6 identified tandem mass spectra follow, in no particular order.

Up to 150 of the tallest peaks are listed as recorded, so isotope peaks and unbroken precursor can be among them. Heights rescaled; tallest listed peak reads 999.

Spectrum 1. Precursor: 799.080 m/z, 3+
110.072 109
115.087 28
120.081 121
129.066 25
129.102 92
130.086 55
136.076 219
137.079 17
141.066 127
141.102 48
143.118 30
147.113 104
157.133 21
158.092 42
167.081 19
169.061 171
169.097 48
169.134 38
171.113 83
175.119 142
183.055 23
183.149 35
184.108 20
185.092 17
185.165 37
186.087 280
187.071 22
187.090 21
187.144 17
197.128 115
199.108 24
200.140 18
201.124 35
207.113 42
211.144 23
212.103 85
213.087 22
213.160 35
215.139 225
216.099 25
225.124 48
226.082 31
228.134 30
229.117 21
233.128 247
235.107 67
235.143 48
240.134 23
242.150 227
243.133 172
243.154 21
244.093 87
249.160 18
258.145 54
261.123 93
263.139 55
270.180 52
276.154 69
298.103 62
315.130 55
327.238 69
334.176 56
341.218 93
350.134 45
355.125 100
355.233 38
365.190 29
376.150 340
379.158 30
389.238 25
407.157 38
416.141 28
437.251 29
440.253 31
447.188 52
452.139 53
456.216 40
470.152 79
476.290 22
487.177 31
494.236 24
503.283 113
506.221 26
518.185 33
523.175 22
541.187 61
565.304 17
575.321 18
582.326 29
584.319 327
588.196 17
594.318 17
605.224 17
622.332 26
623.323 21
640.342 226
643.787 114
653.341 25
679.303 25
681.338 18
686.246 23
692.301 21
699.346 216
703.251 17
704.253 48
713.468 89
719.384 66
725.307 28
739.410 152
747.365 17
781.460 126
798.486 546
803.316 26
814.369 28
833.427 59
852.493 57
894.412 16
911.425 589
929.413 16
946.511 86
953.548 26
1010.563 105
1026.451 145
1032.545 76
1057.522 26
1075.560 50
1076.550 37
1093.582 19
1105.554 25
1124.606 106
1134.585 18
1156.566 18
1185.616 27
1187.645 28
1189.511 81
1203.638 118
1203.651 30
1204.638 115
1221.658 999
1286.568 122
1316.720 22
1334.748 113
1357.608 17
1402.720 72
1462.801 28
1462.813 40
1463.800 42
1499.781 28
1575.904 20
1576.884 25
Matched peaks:
110.072	imm H
129.102	y1-H2O
130.086	y1-NH3
136.076	imm Y
137.079	imm Y+i
147.113	y1
158.092	a2
169.061	b2-NH3
186.087	b2
187.090	b2+i
242.150	int. LGA
243.154	int. LGA+i
244.093	int. GDA
258.145	y2-H2O
270.180	int. VLG
276.154	y2
298.103	b3-NH3
315.130	b3
334.176	int. AYV
341.218	int. VLGA
350.134	int. DAY
355.125	b4-NH3
355.233	int. LGAL
365.190	int. HNI
389.238	y3
407.157	int. GDAY
416.141	int. NEGD
470.152	b5-NH3
487.177	b5
494.236	int. HNIE
503.283	y4
541.187	b6-NH3
582.326	int. PNGTIV
622.332	y5-H2O
640.342	y5
704.253	b7-NH3
739.410	y6
803.316	b8-NH3
852.493	y7
946.511	y18-NH3²⁺
953.548	y8
1010.563	y9
1032.545	y20-NH3²⁺
1124.606	y10
1156.566	b12-H2O
1203.651	y11-H2O
1221.658	y11
1334.748	y12
1462.801	y14
1463.800	y14+i
Top candidate: ANEGDAYVLGALPNGTIVHNIEK
Assignment confidence: confident
Alternative assignments: n/a
Explained intensity: 41%
Bonds covered: 16 of 22

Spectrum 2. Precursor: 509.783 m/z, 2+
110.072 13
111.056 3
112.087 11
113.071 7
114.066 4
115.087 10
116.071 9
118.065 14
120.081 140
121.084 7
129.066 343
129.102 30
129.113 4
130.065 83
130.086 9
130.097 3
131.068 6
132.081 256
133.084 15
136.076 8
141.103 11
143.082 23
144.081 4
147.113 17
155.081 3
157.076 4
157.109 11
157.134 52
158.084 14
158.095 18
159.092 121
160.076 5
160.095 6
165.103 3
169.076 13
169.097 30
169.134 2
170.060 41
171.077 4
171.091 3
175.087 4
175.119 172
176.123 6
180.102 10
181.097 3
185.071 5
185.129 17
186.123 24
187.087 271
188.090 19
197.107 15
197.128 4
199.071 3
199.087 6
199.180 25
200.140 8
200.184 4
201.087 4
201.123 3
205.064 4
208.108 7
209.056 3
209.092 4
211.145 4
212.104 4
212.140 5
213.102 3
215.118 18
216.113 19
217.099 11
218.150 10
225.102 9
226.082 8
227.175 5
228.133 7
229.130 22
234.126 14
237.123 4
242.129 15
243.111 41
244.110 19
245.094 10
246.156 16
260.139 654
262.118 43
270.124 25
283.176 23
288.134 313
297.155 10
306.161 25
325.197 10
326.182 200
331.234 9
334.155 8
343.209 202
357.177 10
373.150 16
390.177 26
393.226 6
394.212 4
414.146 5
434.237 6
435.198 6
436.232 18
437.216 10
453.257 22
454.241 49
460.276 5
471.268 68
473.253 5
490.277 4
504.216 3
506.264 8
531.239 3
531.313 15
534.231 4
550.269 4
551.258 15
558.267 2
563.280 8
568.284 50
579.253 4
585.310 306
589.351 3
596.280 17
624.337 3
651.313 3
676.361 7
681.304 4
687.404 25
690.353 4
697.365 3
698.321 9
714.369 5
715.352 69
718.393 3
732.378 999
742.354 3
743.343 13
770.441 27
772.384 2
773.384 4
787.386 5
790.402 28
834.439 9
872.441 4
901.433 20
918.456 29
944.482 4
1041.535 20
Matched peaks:
129.102	y1-H2O
130.086	y1-NH3
147.113	y1
157.134	a2
185.129	b2
200.140	y2-H2O
201.123	y2-NH3
218.150	y2
331.234	y3
460.276	y4
531.313	y5
624.337	b7-CH4SO
687.404	y7
770.441	y8-CH4SO
834.439	y8
872.441	b9
Top candidate: ALM[+15.9949]GVAELAK
Assignment confidence: fairly confident
Alternative assignments: n/a
Explained intensity: 4%
Bonds covered: 7 of 9

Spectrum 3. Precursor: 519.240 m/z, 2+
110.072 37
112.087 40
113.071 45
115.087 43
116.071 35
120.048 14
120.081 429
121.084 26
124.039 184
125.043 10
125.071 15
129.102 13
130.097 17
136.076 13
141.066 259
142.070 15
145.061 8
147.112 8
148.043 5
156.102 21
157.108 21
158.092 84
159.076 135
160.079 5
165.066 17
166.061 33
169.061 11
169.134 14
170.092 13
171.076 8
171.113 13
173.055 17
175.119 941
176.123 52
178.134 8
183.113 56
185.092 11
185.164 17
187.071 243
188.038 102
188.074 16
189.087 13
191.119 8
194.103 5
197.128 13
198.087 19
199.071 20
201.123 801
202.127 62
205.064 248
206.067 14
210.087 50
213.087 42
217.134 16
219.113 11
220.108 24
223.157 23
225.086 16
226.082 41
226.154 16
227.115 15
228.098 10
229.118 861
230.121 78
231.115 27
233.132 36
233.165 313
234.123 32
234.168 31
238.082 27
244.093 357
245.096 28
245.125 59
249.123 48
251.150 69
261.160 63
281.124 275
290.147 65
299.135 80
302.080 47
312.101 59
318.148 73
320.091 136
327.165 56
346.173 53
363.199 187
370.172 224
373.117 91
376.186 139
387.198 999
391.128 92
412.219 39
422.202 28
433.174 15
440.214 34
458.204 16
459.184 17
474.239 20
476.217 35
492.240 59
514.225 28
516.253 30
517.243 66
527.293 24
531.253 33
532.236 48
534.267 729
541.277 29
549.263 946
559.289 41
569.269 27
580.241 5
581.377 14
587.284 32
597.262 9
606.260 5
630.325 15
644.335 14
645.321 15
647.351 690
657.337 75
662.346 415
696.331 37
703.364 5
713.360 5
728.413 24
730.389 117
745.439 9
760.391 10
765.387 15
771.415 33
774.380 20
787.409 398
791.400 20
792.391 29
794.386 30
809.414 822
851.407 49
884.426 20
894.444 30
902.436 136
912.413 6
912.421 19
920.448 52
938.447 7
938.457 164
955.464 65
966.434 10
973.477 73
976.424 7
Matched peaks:
112.087	imm R-NH3
120.081	imm F
121.084	imm F+i
157.108	y1-H2O
158.092	y1-NH3
159.076	a2
160.079	a2+i
169.061	b2-H2O
175.119	y1
176.123	y1+i
187.071	b2
188.074	b2+i
226.082	b3-H2O
244.093	b3
245.096	b3+i
290.147	y2
318.148	int. GM[+15.9949]L
320.091	int. DGM[+15.9949]
370.172	y3-NH3
373.117	b4-H2O
387.198	y3
391.128	b4
433.174	int. DGM[+15.9949]L
440.214	b5-CH4SO
516.253	y4-H2O
517.243	y4-NH3
534.267	y4
587.284	b6-CH4SO
630.325	y5-NH3
647.351	y5
730.389	y6-CH4SO
787.409	y7-CH4SO
794.386	y6
851.407	y7
902.436	y8-CH4SO
966.434	y8
Top candidate: ADGM[+15.9949]LFPDR
Assignment confidence: confident
Alternative assignments: n/a
Explained intensity: 43%
Bonds covered: 8 of 8

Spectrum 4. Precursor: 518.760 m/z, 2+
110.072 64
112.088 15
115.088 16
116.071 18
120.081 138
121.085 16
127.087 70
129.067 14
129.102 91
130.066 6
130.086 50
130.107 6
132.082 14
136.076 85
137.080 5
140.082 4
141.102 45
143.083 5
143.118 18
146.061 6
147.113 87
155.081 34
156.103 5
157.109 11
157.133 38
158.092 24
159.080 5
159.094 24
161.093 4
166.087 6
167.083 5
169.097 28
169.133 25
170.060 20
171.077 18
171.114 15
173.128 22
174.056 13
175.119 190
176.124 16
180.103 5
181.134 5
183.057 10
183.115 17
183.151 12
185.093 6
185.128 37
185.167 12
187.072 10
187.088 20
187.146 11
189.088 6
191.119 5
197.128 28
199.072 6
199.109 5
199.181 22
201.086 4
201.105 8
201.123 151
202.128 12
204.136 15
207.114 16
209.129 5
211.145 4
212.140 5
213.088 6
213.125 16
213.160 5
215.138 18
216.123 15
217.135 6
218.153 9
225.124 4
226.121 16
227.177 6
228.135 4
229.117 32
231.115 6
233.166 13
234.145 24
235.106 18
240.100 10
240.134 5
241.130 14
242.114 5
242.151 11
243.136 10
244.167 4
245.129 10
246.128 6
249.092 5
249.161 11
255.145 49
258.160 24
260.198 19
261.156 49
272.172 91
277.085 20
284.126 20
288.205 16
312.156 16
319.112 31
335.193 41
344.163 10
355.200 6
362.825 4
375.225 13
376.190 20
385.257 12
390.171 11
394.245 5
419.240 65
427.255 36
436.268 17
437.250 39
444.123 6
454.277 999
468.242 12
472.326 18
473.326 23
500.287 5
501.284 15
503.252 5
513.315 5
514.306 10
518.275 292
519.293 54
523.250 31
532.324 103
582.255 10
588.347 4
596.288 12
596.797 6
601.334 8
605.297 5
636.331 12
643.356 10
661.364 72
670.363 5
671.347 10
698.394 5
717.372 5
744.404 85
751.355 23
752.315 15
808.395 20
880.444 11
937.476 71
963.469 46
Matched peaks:
120.081	imm F
121.085	imm F+i
157.109	y1-H2O
158.092	y1-NH3
175.119	y1
176.124	y1+i
201.123	a2
202.128	a2+i
229.117	b2
255.145	y2-NH3
272.172	y2
312.156	b3-CH4SO
390.171	int. LM[+15.9949]E
419.240	y3
503.252	int. LM[+15.9949]EL
532.324	y4
643.356	y5-H2O
661.364	y5
744.404	y6-CH4SO
808.395	y6
Top candidate: DLM[+15.9949]ELFPR
Assignment confidence: confident
Alternative assignments: n/a
Explained intensity: 24%
Bonds covered: 6 of 7

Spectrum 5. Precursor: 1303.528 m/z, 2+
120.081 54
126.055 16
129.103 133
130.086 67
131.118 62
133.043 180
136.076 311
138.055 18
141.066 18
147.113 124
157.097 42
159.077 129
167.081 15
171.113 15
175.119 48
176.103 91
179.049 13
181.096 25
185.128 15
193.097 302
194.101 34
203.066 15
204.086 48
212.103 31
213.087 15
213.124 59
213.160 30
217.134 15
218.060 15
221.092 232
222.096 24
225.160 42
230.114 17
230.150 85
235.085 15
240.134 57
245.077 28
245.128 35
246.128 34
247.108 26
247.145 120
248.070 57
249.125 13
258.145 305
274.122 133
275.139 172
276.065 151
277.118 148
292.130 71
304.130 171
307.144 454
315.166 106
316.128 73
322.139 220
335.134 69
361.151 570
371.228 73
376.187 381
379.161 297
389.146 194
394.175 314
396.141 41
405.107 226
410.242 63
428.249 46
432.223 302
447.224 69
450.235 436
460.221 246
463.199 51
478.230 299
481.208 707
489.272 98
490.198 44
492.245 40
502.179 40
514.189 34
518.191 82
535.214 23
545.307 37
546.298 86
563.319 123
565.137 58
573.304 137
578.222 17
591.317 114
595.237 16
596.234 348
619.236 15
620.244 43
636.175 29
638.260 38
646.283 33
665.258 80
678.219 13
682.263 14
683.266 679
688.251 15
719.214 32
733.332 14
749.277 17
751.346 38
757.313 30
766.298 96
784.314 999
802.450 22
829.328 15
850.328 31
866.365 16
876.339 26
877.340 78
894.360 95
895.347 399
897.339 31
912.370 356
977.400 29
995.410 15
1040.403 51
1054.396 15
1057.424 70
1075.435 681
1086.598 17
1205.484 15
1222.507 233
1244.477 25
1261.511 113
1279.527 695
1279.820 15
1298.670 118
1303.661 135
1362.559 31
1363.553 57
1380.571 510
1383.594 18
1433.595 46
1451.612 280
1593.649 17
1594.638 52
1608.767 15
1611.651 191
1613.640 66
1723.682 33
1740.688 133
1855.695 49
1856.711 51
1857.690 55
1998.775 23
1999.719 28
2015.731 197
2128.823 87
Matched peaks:
120.081	imm F
129.103	y1-H2O
130.086	y1-NH3
133.043	imm C(cam)
136.076	imm Y
141.066	int. TG-H2O
147.113	y1
157.097	int. GV
159.077	int. TG
193.097	a2
194.101	a2+i
203.066	int. SD
212.103	int. QT-H2O
213.160	int. VL
221.092	b2
222.096	b2+i
230.114	int. QT
240.134	int. TGV-H2O
245.077	int. DE
246.128	int. LC[+57.0215]-CO
248.070	int. SC[+57.0215]
258.145	int. TGV
274.122	int. LC[+57.0215]
276.065	int. C[+57.0215]D
292.130	int. YQ
304.130	b3-H2O
307.144	y2
322.139	b3
361.151	b4-H2O
371.228	int. TGVL
379.161	b4
389.146	int. LC[+57.0215]D
394.175	y3
405.107	int. C[+57.0215]DE
450.235	a5
460.221	b5-H2O
463.199	y4-H2O
478.230	b5
481.208	y4
518.191	int. LC[+57.0215]DE
563.319	a6
565.137	int. C[+57.0215]DEC[+57.0215]
573.304	b6-H2O
578.222	y5-H2O
591.317	b6
596.234	y5
665.258	y6-H2O
683.266	y6
733.332	b7-H2O
751.346	b7
766.298	y7-H2O
784.314	y7
866.365	b8
894.360	y8-H2O
895.347	y8-NH3
912.370	y8
977.400	b9-H2O
995.410	b9
1057.424	y9-H2O
1075.435	y9
1205.484	y10-NH3
1222.507	y10
1261.511	y11-H2O
1279.527	y11
1362.559	y12-H2O
1363.553	y12-NH3
1380.571	y12
1433.595	y13-H2O
1451.612	y13
1611.651	y14
1740.688	y15
1855.695	y16
1856.711	y16+i
2015.731	y17
2128.823	y18
Top candidate: GYTGVLC[+57.0215]DEC[+57.0215]ATGFYQTSDSSC[+57.0215]K
Assignment confidence: confident
Alternative assignments: n/a
Explained intensity: 78%
Bonds covered: 21 of 22

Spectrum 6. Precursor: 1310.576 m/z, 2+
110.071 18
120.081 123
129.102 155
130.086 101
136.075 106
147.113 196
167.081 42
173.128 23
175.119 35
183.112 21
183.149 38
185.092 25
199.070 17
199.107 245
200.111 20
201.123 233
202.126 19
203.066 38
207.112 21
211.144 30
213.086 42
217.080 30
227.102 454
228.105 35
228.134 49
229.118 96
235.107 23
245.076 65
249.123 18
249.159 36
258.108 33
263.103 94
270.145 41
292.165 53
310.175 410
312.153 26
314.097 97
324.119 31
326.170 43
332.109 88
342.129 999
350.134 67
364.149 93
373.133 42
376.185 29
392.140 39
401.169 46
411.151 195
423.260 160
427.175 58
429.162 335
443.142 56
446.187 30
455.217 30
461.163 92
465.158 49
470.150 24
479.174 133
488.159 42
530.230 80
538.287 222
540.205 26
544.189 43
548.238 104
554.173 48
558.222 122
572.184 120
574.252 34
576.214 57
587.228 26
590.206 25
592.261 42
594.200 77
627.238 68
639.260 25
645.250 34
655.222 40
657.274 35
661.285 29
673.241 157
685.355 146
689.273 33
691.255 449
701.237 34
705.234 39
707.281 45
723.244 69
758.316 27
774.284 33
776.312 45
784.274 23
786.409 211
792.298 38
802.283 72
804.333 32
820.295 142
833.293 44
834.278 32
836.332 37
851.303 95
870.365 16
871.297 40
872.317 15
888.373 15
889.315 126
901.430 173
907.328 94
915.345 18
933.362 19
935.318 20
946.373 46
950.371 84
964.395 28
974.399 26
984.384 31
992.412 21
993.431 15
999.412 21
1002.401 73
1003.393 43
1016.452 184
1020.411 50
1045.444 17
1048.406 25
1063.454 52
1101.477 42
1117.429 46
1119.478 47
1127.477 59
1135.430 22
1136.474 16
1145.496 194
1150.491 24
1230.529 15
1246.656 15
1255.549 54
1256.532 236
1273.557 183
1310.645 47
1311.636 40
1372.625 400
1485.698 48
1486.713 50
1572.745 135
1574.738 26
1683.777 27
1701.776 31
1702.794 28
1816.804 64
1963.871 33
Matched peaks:
120.081	imm F
129.102	y1-H2O
130.086	y1-NH3
136.075	imm Y
147.113	y1
201.123	a2
202.126	a2+i
229.118	b2
292.165	y2-H2O
310.175	y2
314.097	int. EDS-H2O
324.119	int. PED-H2O
326.170	b3
332.109	int. EDS
342.129	int. PED
350.134	int. DSF
364.149	int. DTF
373.133	int. QED
376.185	int. FDI
423.260	y3
429.162	int. PEDS
455.217	b4
465.158	int. DSFD
479.174	int. EDSF
488.159	int. QEDD
538.287	y4
639.260	b6-H2O
657.274	b6
685.355	y5
691.255	int. PEDSFD
786.409	y6
804.333	b7
901.430	y7
1016.452	y8
1020.411	a9
1048.406	b9
1117.429	b10-H2O
1127.477	y9-H2O
1135.430	b10
1145.496	y9
1230.529	b11-H2O
1255.549	y10-H2O
1256.532	y10-NH3
1273.557	y10
1372.625	y11
1485.698	y12
1486.713	y12+i
1572.745	y13
1683.777	y14-H2O
1701.776	y14
1816.804	y15
1963.871	y16
Top candidate: DLPEDSFDESIVQEDDTFDIYK
Assignment confidence: confident
Alternative assignments: n/a
Explained intensity: 57%
Bonds covered: 19 of 21

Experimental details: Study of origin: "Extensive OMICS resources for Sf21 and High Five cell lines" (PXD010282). The study covers Spodoptera frugiperda and Trichoplusia ni. Enzyme: trypsin. Fragments with a clear isotope pattern were recalculated as singly charged ions.